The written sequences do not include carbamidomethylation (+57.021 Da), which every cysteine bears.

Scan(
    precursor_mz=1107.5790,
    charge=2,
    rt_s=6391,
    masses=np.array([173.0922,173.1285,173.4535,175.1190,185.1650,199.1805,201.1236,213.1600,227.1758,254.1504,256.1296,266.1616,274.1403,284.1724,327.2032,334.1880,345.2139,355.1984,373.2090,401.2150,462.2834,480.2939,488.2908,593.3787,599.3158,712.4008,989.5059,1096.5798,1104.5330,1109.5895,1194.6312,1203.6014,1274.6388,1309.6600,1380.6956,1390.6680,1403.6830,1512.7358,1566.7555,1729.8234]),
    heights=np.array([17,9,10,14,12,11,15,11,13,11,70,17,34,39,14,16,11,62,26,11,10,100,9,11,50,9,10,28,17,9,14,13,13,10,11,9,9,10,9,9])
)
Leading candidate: TATVIYADANGYFSFIPVHK
Certainty: 90%
PTMs: none
Chemical formula: C105H152N24O29
Mass error: +12.5 ppm
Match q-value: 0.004
Protein match: DUF4198 domain-containing protein (HMPREF0397_1623, D5REI8)
Protein positions: 219-238
Species: Fusobacterium nucleatum
Peak labels:
m/z 173.0922: b(2)
m/z 173.1285: internal TV-CO
m/z 185.1650: internal VI-CO
m/z 201.1236: internal TV
m/z 213.1600: internal VI
m/z 256.1296: b(3)-H2O
m/z 266.1616: y(2)-H2O
m/z 274.1403: b(3)
m/z 284.1724: y(2)
m/z 334.1880: internal PVH
m/z 345.2139: a(4)
m/z 355.1984: b(4)-H2O
m/z 373.2090: b(4)
m/z 462.2834: y(4)-H2O
m/z 480.2939: y(4)
m/z 593.3787: y(5)
m/z 1194.6312: y(10)

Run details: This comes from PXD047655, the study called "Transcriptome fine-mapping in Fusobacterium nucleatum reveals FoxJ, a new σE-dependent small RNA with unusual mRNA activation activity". Species: Fusobacterium nucleatum subsp. nucleatum ATCC 23726. Conditions of this sample: strain: ATCC 23726; material: cells; genome: NZ_CP028109.1. Proteins were cut into peptides with trypsin. These are HCD spectra acquired on Orbitrap Fusion.